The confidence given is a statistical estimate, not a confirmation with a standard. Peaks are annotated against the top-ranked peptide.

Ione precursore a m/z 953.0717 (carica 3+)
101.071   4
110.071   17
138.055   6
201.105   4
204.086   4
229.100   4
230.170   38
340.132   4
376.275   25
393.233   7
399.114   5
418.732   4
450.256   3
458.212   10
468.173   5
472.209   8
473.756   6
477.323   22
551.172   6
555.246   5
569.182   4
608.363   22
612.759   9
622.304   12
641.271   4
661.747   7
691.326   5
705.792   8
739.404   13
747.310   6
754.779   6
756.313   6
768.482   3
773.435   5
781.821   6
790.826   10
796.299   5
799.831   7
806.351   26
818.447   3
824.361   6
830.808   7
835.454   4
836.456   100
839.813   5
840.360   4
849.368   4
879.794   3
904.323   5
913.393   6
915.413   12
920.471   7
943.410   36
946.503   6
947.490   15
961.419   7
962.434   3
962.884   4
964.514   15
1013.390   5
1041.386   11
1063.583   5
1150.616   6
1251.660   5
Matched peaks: imm. Q (101.07), imm. H (110.07), PM-CO internal (201.11), PM internal (229.10), intact tag (230.17), y1 (376.28), b1 (393.23), y5(2+) (418.73), b2 (450.26), b7-H3PO4(2+) (472.21), y6-H2O(2+) (473.76), y2 (477.32), y3 (608.36), b4 (622.30), b10-H3PO4(2+) (661.75), b5-H3PO4 (691.33), y4 (739.40), b12-H3PO4(2+) (754.78), b6-H3PO4 (806.35), y5-H2O (818.45), y5 (836.46), b6 (904.32), b7-H3PO4 (943.41), y6-H2O (946.50), y6-NH3 (947.49), y6 (964.51), a7 (1013.39), b7 (1041.39), y7 (1063.58), y8 (1150.62), y9 (1251.66)
First choice: [+229.1629]-YGGDS[+79.9663]DHPS[+79.9663]DGETSVQPMMTK[+229.1629] (99%)
Mods: a TMT 6/10/11-plex tag on the N-terminus, phosphorylation on S5, phosphorylation on S9 and a TMT 6/10/11-plex tag on K21
Molecular formula: C107[13C]8H181N27[15N]2O47P2S2
Bonds covered: 14 of 20

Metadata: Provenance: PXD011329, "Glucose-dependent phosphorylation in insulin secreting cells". Origin (species): Rattus norvegicus. Sample details: strain: INS-1E; material: cell lysate; medium: Krebs-Ringer bicarbonate HEPES buffer; extract: TiO2 phosphopeptide-enriched; multiplexed conditions: high glucose 16.7 mM and low glucose 2.5 mM at 5, 30 and 60 min. The protease used was trypsin. MS/MS acquired on LTQ Orbitrap Elite.